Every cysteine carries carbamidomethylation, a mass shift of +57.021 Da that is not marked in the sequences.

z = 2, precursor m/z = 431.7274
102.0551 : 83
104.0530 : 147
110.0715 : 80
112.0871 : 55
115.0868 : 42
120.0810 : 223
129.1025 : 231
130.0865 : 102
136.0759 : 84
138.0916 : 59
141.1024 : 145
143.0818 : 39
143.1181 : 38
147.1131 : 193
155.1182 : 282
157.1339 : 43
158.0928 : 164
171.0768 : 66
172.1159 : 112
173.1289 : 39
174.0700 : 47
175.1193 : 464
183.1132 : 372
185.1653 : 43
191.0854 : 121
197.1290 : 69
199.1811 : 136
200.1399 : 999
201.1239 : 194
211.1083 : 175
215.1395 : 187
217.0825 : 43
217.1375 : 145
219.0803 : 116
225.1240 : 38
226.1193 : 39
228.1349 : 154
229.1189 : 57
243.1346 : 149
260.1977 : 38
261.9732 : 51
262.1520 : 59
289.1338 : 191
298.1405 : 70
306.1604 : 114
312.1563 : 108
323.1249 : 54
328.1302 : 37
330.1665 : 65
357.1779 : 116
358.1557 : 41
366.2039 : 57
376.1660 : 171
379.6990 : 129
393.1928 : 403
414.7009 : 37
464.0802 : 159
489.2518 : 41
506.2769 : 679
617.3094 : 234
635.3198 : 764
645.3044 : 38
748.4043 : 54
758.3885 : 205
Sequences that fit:
#1 NLELSMR, probability 99%
PTMs: none
Precursor error: +2.8 ppm
Matched intensity: 66%
Cleavages seen: 6 of 6
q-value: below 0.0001
Species: Fusobacterium nucleatum
Neutral mass: 861.440 Da
Residues whose order the peaks leave open: none
Fragment assignments: 200.1399 a2, 635.3198 y5, 506.2769 y4, 175.1193 y1, 393.1928 y3, 183.1132 int. LS-H2O, 617.3094 y5-H2O, 201.1239 int. LS, 289.1338 y2-NH3, 215.1395 int. LE-CO, 211.1083 b2-NH3, 376.1660 y3-NH3, 158.0928 y1-NH3, 228.1349 b2, 243.1346 int. LE, 104.0530 imm M, 191.0854 int. SM-CO, 357.1779 b3, 219.0803 int. SM, 306.1604 y2, 312.1563 int. ELS-H2O, 102.0551 imm E, 330.1665 int. ELS, 112.0871 imm R-NH3, 748.4043 y6, 489.2518 y4-NH3, 173.1289 int. LS-CO, 225.1240 int. LE-H2O

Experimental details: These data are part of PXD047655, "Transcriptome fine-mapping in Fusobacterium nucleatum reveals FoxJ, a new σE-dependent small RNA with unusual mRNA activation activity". Organism(s): Fusobacterium nucleatum subsp. nucleatum ATCC 23726. Experimental condition: strain: ATCC 23726; material: cells; genome: NZ_CP028109.1. enzyme=trypsin. Which instrument and fragmentation? Orbitrap Fusion and HCD.